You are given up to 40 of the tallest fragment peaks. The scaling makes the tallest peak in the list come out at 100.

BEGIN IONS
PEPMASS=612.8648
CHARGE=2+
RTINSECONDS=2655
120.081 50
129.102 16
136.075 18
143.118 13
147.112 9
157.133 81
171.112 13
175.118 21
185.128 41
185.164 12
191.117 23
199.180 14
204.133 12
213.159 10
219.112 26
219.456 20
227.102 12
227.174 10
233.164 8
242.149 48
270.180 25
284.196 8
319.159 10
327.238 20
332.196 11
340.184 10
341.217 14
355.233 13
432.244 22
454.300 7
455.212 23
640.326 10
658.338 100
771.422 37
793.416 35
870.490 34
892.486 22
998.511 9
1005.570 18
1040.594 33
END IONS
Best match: AIGLVLPELN[+0.9840]GK (99%)
Modifications: deamidation on N10
Elemental formula: C56H97N13O17
Calculated monoisotopic mass: 1223.7125 Da
Precursor error: +2.0 ppm
Intensity explained: 68%
Bonds covered: 9 of 11
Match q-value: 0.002
Neutral mass: 1223.715 Da
Fragment annotation:
y1-H2O	129.102
internal IG-CO	143.118
y1	147.112
a2	157.133
internal IG	171.112
b2	185.128
internal LV-CO	185.164
y2	204.133
internal LV	213.159
internal PE	227.102
b3	242.149
internal GLV	270.180
internal IGL	284.196
y3	319.159
a4	327.238
internal LPE	340.184
b4	355.233
y4	432.244
b5	454.300
internal PELN[+0.9840]	455.212
y6-H2O	640.326
y6	658.338
y7	771.422
y8	870.490
y10	1040.594

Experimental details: The protease used was trypsin.